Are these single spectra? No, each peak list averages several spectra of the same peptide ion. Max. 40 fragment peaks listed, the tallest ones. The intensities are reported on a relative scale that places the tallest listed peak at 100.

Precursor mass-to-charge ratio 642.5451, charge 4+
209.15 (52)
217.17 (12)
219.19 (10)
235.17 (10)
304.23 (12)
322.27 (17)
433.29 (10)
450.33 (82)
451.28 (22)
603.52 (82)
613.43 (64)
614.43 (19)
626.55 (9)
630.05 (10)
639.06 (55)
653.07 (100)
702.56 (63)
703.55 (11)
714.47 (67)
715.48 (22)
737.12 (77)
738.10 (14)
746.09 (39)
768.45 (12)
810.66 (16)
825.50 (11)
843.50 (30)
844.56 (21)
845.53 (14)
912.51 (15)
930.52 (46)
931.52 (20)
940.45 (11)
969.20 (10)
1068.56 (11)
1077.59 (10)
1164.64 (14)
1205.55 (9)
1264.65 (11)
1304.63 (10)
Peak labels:
322.27	y_2 +FR
450.33	y_4 +GA
613.43	y_5 +Y
714.47	y_6 +T
843.50	y_7 +E
930.52	y_8 +S
1077.59	y_9 +F
1164.64	y_10 +S
209.15	b_2 +HA
1205.55	b_11
603.52	b_11++
1304.63	b_12 +V
653.07	b_12++
702.56	b_13++ +V
746.09	b_14++ +S
304.23	y_2-H2O
433.29	y_4-NH3
825.50	y_7-H2O
912.51	y_8-H2O
737.12	b_14-H2O++
810.66	b_15-H2O++
969.20	b_18-H2O++
451.28	y_4 13C
614.43	y_5 13C
715.48	y_6 13C
844.56	y_7 13C
931.52	y_8 13C
Interpretation: HASFFDRDGDGVVSFSETYGAFR
Confidence: very strong
Competing matches: none in contention
Mods: none
Molecular formula: C115H159N31O37
Calculated mass: 2566.1513 Da
Share of listed intensity explained: 83%
Cleavages seen: 11 of 22
Order not fixed by the main ion series: H1-A2, S3-G11, G20-A21, F22-R23

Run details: Material from Zea mays was analysed. The fragments were produced by HCD. Fragment m/z values are accurate only to about 0.5.